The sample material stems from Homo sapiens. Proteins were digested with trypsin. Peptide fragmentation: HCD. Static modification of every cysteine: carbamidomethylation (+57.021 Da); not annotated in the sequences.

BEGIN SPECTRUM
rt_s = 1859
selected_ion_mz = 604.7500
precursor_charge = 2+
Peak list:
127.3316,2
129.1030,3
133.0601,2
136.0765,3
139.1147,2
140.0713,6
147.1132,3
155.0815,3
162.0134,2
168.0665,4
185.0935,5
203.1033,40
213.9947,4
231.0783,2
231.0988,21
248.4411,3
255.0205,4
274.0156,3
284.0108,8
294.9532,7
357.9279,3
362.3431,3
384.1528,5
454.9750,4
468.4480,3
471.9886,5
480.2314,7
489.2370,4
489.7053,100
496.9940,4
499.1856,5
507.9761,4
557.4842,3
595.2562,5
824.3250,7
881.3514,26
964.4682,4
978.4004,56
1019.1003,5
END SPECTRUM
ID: TEPGNDDWM[Oxidation]K
Certainty: 99%
Modified residues: oxidation on M9 | Chemical formula: C50H73N13O20S | Calculated monoisotopic mass: 1207.4816 Da | Precursor error: +3.2 ppm | Bonds covered: 6 of 9 | From protein: Mastermind-like protein 2 (MAML2, Q8IZL2)
Marked peaks:
ion	m/z
y1-H2O	129.1030
y1	147.1132
int(PG)	155.0815
a2	203.1033
b2	231.0988
int(PGND)	384.1528
y3	480.2314
y8 2+	489.7053
y4	595.2562
y6	824.3250
y7	881.3514
y8	978.4004